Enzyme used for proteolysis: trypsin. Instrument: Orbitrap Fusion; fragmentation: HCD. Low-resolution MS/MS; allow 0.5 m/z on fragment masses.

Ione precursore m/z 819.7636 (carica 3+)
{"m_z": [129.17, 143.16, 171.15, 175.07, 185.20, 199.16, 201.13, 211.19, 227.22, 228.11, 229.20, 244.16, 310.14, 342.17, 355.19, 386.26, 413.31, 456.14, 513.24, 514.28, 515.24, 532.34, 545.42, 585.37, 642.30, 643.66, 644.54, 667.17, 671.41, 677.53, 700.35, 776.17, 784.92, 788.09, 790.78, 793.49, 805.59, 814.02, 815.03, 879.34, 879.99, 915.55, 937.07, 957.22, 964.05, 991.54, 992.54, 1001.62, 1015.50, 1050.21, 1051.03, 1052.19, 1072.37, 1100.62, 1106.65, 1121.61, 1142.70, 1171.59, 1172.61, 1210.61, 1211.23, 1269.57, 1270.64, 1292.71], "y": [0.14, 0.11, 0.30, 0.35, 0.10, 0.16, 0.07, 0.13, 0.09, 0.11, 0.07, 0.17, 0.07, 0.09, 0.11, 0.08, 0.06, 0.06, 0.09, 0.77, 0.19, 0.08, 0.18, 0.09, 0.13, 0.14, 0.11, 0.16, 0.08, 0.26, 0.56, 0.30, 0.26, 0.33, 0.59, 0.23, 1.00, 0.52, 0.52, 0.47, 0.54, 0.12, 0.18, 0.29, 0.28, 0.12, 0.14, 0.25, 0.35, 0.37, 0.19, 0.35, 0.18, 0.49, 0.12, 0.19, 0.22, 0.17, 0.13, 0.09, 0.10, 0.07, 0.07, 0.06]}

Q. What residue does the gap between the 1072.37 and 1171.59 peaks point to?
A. That is a gap of 99.22, so it matches valine (V) (residue mass 99.07).

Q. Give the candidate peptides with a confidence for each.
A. VVRTEDEMGLRVAETPESVIAR, 99%

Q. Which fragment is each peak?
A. [(171.15, "a2"), (175.07, "y1"), (199.16, "b2"), (228.11, "y2-H2O"), (342.17, "y3-NH3"), (355.19, "b3"), (386.26, "y7²⁺"), (456.14, "b4"), (545.42, "y5"), (585.37, "b5"), (643.66, "b11²⁺"), (700.35, "b6"), (793.49, "b14²⁺"), (814.02, "precursor-H2O³⁺"), (879.34, "y16²⁺"), (937.07, "y17²⁺"), (957.22, "b17²⁺"), (991.54, "b18-H2O²⁺"), (1001.62, "y9 or y18²⁺"), (1050.21, "b19²⁺"), (1052.19, "y19²⁺"), (1072.37, "y10"), (1106.65, "b20²⁺"), (1171.59, "y11"), (1172.61, "y11 13C"), (1269.57, "b11-NH3"), (1270.64, "b11-NH3 13C")]